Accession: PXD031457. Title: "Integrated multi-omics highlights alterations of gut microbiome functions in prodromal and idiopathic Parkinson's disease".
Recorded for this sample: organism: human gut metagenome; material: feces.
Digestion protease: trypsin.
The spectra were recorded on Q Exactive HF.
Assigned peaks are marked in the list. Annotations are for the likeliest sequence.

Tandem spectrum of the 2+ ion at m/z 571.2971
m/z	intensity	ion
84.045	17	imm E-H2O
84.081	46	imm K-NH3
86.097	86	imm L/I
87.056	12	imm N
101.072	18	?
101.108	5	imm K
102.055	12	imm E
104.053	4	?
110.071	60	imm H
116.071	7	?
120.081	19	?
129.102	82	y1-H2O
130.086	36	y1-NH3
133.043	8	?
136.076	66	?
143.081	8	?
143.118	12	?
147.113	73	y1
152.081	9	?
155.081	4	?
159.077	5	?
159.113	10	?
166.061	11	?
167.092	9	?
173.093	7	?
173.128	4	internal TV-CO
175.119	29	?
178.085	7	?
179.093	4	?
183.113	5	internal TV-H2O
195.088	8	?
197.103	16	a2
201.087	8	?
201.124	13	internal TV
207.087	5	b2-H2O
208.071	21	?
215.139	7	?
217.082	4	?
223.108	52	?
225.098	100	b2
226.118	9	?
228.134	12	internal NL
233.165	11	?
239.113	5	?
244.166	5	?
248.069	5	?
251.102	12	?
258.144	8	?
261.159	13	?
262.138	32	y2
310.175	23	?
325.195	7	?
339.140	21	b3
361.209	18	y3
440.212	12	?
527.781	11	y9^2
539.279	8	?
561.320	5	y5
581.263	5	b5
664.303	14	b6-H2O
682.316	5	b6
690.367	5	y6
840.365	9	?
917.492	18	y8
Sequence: SHNLETVVDK
Certainty: confident, 99%
Elemental formula: C48H80N14O18
Monoisotopic mass: 1140.5775 Da
Error: +1.9 ppm
Share of listed intensity explained: 61%
Backbone bonds with an ion: 9 of 9
Residues the ladder does not order: none